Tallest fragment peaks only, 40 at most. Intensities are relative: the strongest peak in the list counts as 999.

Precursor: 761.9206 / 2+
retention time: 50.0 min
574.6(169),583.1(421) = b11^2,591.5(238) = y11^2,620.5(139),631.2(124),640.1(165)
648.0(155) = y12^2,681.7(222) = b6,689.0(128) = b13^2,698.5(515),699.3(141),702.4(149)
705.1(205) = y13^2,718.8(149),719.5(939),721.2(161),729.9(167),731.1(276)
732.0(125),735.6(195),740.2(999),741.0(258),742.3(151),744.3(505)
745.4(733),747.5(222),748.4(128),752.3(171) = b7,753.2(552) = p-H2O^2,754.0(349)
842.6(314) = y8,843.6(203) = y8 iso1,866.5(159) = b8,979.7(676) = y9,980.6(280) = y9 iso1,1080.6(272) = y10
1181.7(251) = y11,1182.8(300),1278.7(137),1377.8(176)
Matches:
- [Carbamidomethyl]-GNITTHANIQGLVK - 0.80
- another sequence or form - 0.20

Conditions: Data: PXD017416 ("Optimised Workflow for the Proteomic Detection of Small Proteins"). Sample from Bacillus subtilis subsp. subtilis str. 168. Experimental condition: strain: 168 trp+; material: cells; extract: Lys-C digest; method: LTQ Orbitrap Elite, CID. Dissociation method: CID. Expect fragment mass errors of up to 0.5 m/z.